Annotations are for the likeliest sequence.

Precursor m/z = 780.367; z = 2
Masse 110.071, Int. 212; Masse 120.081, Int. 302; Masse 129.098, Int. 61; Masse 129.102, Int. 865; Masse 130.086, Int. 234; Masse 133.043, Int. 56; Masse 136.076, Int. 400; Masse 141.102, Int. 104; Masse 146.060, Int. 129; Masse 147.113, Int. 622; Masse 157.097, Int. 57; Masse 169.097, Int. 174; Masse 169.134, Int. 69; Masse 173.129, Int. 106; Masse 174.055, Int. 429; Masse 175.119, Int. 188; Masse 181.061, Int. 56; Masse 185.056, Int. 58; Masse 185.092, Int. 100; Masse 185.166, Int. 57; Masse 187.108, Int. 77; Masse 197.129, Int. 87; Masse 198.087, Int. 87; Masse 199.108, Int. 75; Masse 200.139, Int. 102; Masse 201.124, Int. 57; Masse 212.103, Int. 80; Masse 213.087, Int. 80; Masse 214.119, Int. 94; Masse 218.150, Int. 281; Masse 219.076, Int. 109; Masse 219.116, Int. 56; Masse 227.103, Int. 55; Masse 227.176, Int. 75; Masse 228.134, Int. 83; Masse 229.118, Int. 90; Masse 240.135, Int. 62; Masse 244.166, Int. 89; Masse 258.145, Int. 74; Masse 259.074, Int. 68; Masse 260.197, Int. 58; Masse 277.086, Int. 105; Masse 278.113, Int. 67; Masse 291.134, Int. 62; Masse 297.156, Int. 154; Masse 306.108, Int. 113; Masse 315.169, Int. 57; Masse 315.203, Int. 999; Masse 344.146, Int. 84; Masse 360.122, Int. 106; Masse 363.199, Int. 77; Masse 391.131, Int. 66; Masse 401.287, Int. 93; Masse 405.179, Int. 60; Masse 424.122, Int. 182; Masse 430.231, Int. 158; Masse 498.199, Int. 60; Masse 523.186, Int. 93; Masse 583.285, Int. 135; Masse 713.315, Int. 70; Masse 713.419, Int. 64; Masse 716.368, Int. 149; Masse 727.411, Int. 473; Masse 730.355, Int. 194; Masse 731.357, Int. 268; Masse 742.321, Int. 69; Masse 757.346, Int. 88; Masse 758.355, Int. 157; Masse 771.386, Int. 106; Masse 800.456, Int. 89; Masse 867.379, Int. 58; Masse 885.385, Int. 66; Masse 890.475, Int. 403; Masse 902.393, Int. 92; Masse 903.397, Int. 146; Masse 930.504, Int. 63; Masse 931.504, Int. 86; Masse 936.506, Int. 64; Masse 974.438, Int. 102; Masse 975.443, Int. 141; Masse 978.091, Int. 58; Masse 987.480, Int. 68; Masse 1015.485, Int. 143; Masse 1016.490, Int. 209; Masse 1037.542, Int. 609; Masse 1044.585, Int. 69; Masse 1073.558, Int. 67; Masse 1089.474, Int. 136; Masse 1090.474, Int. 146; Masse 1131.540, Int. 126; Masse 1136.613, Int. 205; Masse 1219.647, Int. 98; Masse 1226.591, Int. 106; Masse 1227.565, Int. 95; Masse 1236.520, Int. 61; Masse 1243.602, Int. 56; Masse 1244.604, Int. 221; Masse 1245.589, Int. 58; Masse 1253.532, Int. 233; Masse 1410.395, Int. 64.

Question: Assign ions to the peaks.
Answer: [(120.081, "F immonium"), (136.076, "Y immonium"), (175.119, "y1+"), (213.087, "b2-CH4SO+"), (259.074, "b2-H2O+"), (277.086, "b2+"), (360.122, "b3-CH4SO+"), (401.287, "y3+"), (424.122, "b3+"), (523.186, "b4+"), (727.411, "y6+"), (890.475, "y7+"), (1037.542, "y8+"), (1136.613, "y9+"), (1219.647, "y10-CH4SO+")]

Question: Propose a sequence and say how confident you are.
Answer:
1. M[Oxidation]EM[Oxidation]VFYPNDLLR | confident, 99%

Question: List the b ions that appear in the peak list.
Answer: b2, b3 and b4.

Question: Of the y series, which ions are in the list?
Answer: y1, y3, y6, y7, y8 and y9.

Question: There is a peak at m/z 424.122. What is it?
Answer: m/z 424.122 = b3+; the first 3 residues (MEM), charge 1+.